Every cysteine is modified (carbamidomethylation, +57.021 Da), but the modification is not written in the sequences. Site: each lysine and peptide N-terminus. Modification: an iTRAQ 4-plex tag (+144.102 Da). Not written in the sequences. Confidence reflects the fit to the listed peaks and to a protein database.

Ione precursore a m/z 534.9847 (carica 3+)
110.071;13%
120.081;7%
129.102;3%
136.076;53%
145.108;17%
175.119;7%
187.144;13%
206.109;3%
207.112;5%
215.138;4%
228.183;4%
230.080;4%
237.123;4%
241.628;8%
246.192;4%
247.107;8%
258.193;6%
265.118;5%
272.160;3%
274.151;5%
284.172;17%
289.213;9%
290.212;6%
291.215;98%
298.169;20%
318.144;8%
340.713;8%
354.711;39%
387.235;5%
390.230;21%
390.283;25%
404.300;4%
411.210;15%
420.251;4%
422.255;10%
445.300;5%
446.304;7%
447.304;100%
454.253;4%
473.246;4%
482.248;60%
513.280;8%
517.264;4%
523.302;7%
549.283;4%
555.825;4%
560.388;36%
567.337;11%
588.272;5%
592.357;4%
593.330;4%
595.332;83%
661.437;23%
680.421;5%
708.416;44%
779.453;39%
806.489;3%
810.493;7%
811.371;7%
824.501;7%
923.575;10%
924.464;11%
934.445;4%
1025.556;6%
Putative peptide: EHALLAYTLGVK (0.99)
PTMs: only the fixed ones; Chemical formula: C69[13C]6H123N17[15N]2O19; Monoisotopic mass: 1601.9385 Da; Error: -3.9 ppm; Matched intensity: 80%; Order not shown by the fragments: none
Peaks accounted for: 447.304 (y3), 291.215 (y1), 595.332 (b4), 482.248 (b3), 136.076 (immonium Y), 708.416 (b5), 354.711 (b5++), 779.453 (b6), 560.388 (y4), 390.283 (y2), 661.437 (y5), 390.230 (b6++), 298.169 (b4++), 145.108 (intact tag), 411.210 (b2), 110.071 (immonium H), 187.144 (internal TL-CO), 567.337 (a4), 247.107 (internal YT-H2O), 513.280 (b8-H2O++), 241.628 (b3++), 824.501 (y6), 1025.556 (b8-H2O), 274.151 (b1), 265.118 (internal YT), 680.421 (a5), 237.123 (internal YT-CO), 454.253 (a3), 215.138 (internal TL), 206.109 (b2++), 806.489 (y6-H2O), 272.160 (internal TLG)

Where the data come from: The specimen is from Mus musculus. Sample conditions: material: sperm; itraq mix: Cmtm4 knockout and wild type. Proteins were digested with trypsin. Spectrometer: Q Exactive.